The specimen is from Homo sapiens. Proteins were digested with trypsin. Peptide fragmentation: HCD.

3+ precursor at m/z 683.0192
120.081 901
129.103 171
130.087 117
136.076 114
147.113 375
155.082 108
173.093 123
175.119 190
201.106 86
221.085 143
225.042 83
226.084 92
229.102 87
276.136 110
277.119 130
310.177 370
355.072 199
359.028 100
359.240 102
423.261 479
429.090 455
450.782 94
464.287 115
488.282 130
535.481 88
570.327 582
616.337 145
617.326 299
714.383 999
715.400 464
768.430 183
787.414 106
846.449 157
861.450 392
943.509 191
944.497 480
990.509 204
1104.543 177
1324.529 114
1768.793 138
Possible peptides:
  RIDDTIFQ(deam)NPMVQEAIR: likely, 80%
  RIDDTIFQN(deam)PMVQEAIR: long shot, 15%
Protein: E3 ubiquitin-protein ligase XIAP (XIAP, P98170) | Protein positions: 365-381 | Observed mass: 2046.036 Da
Fragment annotation (first sequence):
- imm(F), 120.081
- y1+, 175.119
- internal PM-CO, 201.106
- internal PM, 229.102
- internal FQ(deam), 277.119
- y3+, 359.240
- y4+, 488.282
- y5+, 616.337
- b6+, 714.383
- y6+, 715.400
- y7+, 846.449
- b7+, 861.450
- y8+, 943.509
- b8+, 990.509
- b9+, 1104.543